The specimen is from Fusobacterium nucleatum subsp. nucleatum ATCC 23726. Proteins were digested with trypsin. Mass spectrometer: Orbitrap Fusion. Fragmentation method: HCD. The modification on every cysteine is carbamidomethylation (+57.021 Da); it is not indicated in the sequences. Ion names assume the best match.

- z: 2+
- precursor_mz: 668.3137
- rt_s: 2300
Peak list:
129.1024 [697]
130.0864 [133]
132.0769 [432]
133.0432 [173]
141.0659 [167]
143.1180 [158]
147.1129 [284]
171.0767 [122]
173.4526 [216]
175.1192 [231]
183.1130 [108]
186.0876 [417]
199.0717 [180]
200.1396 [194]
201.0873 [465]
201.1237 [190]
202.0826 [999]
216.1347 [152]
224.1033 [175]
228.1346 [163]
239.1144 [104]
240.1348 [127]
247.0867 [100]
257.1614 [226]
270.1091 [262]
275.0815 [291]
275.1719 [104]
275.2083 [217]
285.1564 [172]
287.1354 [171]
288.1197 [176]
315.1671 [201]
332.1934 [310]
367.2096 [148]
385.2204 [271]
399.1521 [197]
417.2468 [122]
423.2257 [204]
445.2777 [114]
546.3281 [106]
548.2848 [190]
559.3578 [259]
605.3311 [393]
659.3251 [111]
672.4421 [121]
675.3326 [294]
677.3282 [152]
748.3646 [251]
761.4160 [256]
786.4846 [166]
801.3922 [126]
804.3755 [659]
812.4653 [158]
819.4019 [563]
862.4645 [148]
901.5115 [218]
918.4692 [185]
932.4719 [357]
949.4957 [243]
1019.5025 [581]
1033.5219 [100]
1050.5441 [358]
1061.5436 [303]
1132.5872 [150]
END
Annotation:
147.11 y(1) +K
275.21 y(2) +K
559.36 y(5) +GNI
672.44 y(6) +L
786.48 y(7) +N
901.51 y(8) +D
1061.54 y(9) +C
275.08 b(2) +NC
129.10 y(1)-H2O
130.09 y(1)-NH3
247.09 a(2)
133.04 immonium C(cam)
Best hit: NCCDNLGNIKK
Estimated confidence: 0.90
Other contenders: ESAEVAAEYHTK at M+1 (confidence 0.05)
More than one peptide fits the precursor and some of the fragments.
Modifications: only the fixed ones; Precursor error: +4.3 ppm; Explained intensity: 19%; Source protein: Enhanced serine sensitivity protein SseB (HMPREF0397_0422, D5RB37)
Looks chimeric with: SNLSKEEEIER/2 at m/z 667.33, with y(1) 175.12, b(2) 202.08, b(3) 315.17, y(3) 417.25, y(5) 675.33, y(6) 804.38, y(7) 932.47, y(8) 1019.50, y(9) 1132.59